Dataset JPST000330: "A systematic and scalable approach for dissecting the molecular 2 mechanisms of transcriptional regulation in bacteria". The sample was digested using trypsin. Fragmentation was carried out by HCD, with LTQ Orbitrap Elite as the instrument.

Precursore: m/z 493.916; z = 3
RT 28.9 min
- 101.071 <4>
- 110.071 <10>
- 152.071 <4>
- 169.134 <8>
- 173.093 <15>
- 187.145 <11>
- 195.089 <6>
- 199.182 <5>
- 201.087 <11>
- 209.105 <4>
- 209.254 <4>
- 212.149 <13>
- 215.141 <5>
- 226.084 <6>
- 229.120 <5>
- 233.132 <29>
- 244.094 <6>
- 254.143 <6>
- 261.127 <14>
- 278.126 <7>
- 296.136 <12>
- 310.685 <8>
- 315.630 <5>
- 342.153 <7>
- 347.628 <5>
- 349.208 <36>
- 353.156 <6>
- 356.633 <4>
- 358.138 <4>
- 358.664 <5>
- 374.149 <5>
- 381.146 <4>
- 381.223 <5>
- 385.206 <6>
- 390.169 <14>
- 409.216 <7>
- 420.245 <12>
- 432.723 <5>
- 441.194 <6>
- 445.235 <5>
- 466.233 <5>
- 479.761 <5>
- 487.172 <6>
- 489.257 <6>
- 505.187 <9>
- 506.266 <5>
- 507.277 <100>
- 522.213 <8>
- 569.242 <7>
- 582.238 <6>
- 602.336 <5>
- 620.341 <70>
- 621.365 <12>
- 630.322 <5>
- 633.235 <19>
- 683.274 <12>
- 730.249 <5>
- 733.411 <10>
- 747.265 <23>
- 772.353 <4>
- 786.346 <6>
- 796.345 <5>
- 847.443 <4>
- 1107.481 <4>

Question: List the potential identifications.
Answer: M[Oxidation]LEDQNLISAHGK[Label:13C(6)15N(2)]
Posterior probability: 0.99
Alternatives: nothing close

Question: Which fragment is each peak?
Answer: 101.07 -> imm Q | 110.07 -> imm H | 195.09 -> internal HG | 209.11 -> internal AH | 212.15 -> y2 | 233.13 -> a2 | 244.09 -> internal DQ | 254.14 -> y5(2+) | 261.13 -> b2 | 278.13 -> internal SAH-H2O | 296.14 -> internal SAH | 310.69 -> y6(2+) | 349.21 -> y3 | 353.16 -> internal SAHG | 358.14 -> internal DQN | 390.17 -> b3 | 409.22 -> internal ISAH | 420.25 -> y4 | 441.19 -> b4-CH4SO | 479.76 -> y9-NH3(2+) | 487.17 -> internal EDQN | 507.28 -> y5

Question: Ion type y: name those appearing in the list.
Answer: y2, y3, y4, y5 and y6.

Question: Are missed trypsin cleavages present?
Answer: No missed cleavages.

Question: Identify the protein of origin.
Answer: cAMP-activated global transcriptional regulator CRP (crp, P0ACK0), residues 190 to 202.

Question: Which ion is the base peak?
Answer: That peak, m/z 507.277, is y5: the last 5 residues (SAHGK), charge 1+.